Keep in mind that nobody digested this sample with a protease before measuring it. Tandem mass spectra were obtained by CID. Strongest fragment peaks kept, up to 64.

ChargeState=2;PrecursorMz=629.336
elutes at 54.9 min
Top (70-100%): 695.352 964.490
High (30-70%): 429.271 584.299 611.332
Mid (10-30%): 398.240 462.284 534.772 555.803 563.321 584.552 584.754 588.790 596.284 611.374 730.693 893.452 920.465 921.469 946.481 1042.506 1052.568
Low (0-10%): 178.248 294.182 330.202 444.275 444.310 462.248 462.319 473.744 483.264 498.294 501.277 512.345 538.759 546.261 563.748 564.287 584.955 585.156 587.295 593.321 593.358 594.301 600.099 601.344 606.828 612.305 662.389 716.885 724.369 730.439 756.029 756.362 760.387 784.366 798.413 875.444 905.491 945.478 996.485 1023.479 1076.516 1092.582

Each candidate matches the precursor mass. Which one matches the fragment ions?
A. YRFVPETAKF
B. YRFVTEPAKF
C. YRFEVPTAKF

Option C, YRFEVPTAKF. Count of matched b and y ions: 4 for A, 4 for B and 8 for C.

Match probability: 0.99
Labelled peaks: 294.182 -> y2 | 398.240 -> int PTAK | 473.744 -> b8-H2O^2 | 563.321 -> y5 | 596.284 -> b4 | 662.389 -> y6 | 695.352 -> b5 | 875.444 -> b7-H2O | 893.452 -> b7 | 921.469 -> y8-NH3 | 946.481 -> b8-H2O | 964.490 -> b8 | 1092.582 -> b9